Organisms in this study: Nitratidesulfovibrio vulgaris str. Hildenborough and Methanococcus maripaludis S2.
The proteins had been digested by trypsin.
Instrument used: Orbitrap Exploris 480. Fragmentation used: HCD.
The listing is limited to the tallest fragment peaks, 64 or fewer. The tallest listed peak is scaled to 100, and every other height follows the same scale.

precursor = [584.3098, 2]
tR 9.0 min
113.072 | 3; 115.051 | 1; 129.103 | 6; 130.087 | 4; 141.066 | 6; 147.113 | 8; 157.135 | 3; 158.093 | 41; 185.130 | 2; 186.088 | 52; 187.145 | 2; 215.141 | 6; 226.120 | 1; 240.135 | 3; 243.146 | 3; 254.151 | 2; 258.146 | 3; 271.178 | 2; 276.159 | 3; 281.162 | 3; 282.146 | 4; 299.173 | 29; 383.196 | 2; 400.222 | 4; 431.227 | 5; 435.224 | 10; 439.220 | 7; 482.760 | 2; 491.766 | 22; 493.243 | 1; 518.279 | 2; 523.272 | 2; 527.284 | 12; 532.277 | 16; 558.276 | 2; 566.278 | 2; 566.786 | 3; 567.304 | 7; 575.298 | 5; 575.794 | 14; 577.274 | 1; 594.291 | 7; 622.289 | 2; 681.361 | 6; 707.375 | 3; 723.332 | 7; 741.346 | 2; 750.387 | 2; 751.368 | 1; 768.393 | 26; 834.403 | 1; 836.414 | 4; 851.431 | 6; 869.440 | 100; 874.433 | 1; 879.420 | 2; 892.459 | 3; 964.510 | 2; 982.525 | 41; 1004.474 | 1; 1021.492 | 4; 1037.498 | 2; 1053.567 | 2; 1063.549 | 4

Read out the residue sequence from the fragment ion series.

The neutral mass is 1166.605 Da for the 2+ precursor at m/z 584.3098.

y series read C-terminus first; origin at water plus a proton (19.018):
y1 147.113: +128.095 = K
y2 276.159: +129.046 = E
y3 439.220: +163.061 = Y
y5 681.361: +242.141 = maybe E + L/I, or K + N; order not shown
y6 768.393: +87.032 = S
y7 869.440: +101.047 = T
y8 982.525: +113.085 = L/I
y9 1053.567: +71.042 = A
Last y ion to whole peptide (MH+): 114.05 = N

b series, reading in from the N-terminus, initial value a proton (1.007):
b2 186.088: +185.081 = maybe A + N, or G + Q; order not shown
b3 299.173: +113.085 = L/I
b4 400.222: +101.049 = T
b ion 892.459: +492.237 = a gap, left open
b ion 1021.492: +129.033 = E
Last b ion to whole peptide (MH+, less water): 128.11 = K

Result: NALTS[242.141 Da]YEK, incomplete where a mass is shown. Leu and Ile weigh the same, so both are written L.

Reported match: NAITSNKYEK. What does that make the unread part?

242.141 = NK (calculated 242.138)
The whole peptide comes to 1166.593 Da, against 1166.605 measured.

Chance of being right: 99%
Ion assignments: 129.10 is y1-H2O, 130.09 is y1-NH3, 147.11 is y1, 157.14 is int AI-CO, 158.09 is a2, 185.13 is int AI, 186.09 is b2, 187.15 is int IT-CO, 215.14 is int IT, 243.15 is int NK, 258.15 is y2-H2O, 271.18 is a3, 276.16 is y2, 281.16 is b3-H2O, 282.15 is b3-NH3, 299.17 is b3, 383.20 is b4-NH3, 400.22 is b4, 431.23 is int TSNK, 435.22 is y7++, 439.22 is y3, 482.76 is y8-H2O++, 491.77 is y8++, 493.24 is int SNKY, 518.28 is y9-H2O++, 527.28 is y9++, 575.30 is precursor-H2O++, 575.79 is precursor-NH3++, 681.36 is y5, 750.39 is y6-H2O, 751.37 is y6-NH3, 768.39 is y6, 851.43 is y7-H2O, 869.44 is y7, 892.46 is b8, 964.51 is y8-H2O, 982.53 is y8, 1004.47 is b9-NH3, 1021.49 is b9, 1053.57 is y9